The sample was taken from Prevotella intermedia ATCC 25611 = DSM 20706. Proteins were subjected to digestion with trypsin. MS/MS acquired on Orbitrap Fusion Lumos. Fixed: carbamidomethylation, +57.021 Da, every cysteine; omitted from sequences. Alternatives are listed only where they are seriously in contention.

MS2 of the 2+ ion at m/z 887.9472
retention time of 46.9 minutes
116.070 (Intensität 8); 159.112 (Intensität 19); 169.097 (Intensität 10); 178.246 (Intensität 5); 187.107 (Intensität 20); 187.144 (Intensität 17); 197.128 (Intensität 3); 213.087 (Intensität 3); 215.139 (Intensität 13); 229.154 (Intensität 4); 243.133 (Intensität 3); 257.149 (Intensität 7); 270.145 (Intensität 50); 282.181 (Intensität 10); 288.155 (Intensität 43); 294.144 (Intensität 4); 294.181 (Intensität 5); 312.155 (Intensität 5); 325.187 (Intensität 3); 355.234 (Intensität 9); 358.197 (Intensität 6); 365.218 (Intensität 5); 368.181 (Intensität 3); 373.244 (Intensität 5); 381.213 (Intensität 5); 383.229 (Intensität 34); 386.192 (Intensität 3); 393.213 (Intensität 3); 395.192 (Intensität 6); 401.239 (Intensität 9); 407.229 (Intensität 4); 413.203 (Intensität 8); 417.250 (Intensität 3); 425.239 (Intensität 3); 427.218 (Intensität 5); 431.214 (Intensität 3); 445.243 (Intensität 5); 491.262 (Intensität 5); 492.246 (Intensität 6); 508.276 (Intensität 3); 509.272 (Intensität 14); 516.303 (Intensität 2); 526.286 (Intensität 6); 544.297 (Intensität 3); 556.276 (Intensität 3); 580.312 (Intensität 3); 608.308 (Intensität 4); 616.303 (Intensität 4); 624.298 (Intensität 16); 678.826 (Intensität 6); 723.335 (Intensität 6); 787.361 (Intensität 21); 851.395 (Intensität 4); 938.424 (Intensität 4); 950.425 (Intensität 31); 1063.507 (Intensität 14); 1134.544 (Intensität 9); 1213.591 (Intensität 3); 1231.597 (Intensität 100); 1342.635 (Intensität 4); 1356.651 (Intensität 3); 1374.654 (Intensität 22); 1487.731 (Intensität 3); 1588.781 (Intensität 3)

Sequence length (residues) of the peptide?
The peptide is 15 residues long.

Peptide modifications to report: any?
Yes. The peptide carries the following: methylation on E5.

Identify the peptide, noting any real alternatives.
* SVTIE(me)PAIYYDQSFK | strong

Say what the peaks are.
| m/z | ion |
|---|---|
| 159.112 | a2 |
| 169.097 | b2-H2O |
| 187.107 | b2 |
| 187.144 | int(TI-CO) |
| 197.128 | int(TI-H2O) |
| 215.139 | int(TI) |
| 229.154 | int(IE(me)-CO) |
| 257.149 | int(IE(me)) |
| 270.145 | b3-H2O |
| 282.181 | int(PAI) |
| 288.155 | b3 |
| 294.144 | int(E(me)PA-H2O) |
| 294.181 | y2 |
| 312.155 | int(E(me)PA) |
| 358.197 | int(TIE(me)) |
| 373.244 | a4 |
| 381.213 | y3 |
| 383.229 | b4-H2O |
| 401.239 | b4 |
| 425.239 | int(IE(me)PA) |
| 445.243 | int(PAIY) |
| 491.262 | y4-H2O |
| 492.246 | y4-NH3 |
| 509.272 | y4 |
| 516.303 | a5 |
| 526.286 | b5-H2O |
| 544.297 | b5 |
| 608.308 | int(PAIYY) |
| 616.303 | y10++ |
| 624.298 | y5 |
| 678.826 | y11-H2O++ |
| 723.335 | int(PAIYYD) |
| 787.361 | y6 |
| 950.425 | y7 |
| 1063.507 | y8 |
| 1134.544 | y9 |
| 1213.591 | y10-H2O |
| 1231.597 | y10 |
| 1356.651 | y11-H2O |
| 1374.654 | y11 |
| 1487.731 | y12 |
| 1588.781 | y13 |

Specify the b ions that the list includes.
b2, b3, b4 and b5.